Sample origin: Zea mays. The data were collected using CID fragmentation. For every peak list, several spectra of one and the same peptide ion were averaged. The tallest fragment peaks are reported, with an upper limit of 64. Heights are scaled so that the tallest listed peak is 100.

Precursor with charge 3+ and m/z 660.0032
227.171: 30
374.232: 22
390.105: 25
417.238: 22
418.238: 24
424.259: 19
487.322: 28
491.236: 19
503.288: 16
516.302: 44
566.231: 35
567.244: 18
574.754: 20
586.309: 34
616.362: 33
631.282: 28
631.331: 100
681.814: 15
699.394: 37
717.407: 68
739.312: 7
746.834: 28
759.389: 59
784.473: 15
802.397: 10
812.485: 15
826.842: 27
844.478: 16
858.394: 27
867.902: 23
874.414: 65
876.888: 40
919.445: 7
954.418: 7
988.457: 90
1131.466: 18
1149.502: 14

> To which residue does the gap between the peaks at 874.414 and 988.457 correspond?
Here the gap is 114.043, a match for asparagine (N) with its residue mass of 114.043.

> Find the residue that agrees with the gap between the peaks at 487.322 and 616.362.
Observed difference: 129.040. Matching residue: glutamate (E). Residue mass: 129.043.

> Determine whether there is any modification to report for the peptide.
Yes, the peptide carries carbamidomethylation on C8.

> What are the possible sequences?
IIFLETLC(cam)NDQDVLER
Confidence in the match: very high
Competing matches: n/a

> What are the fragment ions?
[(227.17, "b2"), (374.23, "b3"), (390.11, "internal C(cam)ND"), (417.24, "y3"), (487.32, "b4"), (491.24, "internal FLET"), (516.30, "y4"), (566.23, "y9-NH3²⁺"), (574.75, "y9²⁺"), (616.36, "b5"), (631.28, "y10²⁺"), (631.33, "y5"), (681.81, "y11²⁺"), (699.39, "b6-H2O"), (717.41, "b6"), (759.39, "y6"), (812.49, "b7-H2O"), (867.90, "y14-NH3²⁺"), (874.41, "y7"), (988.46, "y8"), (1131.47, "y9-NH3")]